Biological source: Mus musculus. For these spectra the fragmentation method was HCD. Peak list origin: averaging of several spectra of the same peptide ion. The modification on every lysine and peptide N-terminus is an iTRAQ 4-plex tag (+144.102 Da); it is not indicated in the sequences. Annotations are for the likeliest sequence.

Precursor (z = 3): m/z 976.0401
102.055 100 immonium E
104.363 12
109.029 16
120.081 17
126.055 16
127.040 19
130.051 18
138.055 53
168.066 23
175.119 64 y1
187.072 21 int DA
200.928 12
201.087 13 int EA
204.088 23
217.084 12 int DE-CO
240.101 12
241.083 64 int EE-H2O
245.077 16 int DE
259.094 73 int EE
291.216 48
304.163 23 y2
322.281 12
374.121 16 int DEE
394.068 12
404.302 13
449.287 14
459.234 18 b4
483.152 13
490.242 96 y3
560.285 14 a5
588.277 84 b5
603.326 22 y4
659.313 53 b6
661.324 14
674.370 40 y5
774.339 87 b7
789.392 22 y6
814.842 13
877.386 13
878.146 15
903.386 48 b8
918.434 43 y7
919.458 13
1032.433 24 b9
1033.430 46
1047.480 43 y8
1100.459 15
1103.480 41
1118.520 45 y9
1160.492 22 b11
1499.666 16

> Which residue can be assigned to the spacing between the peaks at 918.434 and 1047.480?
Gap 129.046: glutamate (E), residue mass 129.043.

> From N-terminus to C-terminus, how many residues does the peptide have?
A total of 26 residues.

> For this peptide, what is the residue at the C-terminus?
R = arginine.

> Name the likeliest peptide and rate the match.
  ADAGEADEEAGAGS[Phospho]GS[Phospho]EAEEDALWER: 99%

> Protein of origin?
Caspase recruitment domain-containing protein 10 (Card10, P58660), residues 5 to 30.

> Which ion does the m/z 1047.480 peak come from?
The ion observed at m/z 1047.480 is y8. It represents the last 8 residues (EEDALWER), charge 1+.

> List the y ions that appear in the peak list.
y1, y2, y3, y4, y5, y6, y7, y8 and y9.